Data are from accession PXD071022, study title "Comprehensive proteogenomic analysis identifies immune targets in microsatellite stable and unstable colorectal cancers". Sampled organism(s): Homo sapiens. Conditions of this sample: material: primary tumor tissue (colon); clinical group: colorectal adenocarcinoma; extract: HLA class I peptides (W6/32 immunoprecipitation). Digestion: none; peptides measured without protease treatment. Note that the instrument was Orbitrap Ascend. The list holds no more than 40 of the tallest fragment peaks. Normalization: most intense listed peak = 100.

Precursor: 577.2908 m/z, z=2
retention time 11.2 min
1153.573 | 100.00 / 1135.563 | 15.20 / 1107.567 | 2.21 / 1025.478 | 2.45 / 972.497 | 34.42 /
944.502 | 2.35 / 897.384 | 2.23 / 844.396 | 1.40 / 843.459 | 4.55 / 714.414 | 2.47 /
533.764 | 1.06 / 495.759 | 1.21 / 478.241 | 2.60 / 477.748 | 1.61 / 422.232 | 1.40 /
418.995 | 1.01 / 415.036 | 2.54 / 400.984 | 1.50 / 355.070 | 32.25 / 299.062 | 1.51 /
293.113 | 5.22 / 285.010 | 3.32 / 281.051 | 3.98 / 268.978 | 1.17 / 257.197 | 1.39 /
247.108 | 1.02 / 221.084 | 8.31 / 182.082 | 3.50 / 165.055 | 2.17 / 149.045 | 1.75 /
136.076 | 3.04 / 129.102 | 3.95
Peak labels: {"y1 +Y": 182.08, "y7": 897.38, "y8 +K": 1025.48, "b2 +KK": 257.20, "b6": 714.41, "b7 +E": 843.46, "b7++": 422.23, "b8 +E": 972.50, "y2-H2O": 293.11, "b8-H2O++": 477.75, "b8-NH3++": 478.24, "a8": 944.50, "precursor": 1153.57, "Imm-Y": 136.08}
Best hit: KKKEAEEEY
Match probability: 0.99
Alternative assignments: none close
Modified residues: none; Elemental formula: C50H80N12O19; Theoretical neutral mass: 1152.5663 Da; Source protein: Putative RNA-binding protein Luc7-like 1 (LUC7L, Q9NQ29); Location: 165-173; Species: Homo sapiens; Residues the ladder does not order: K3-E6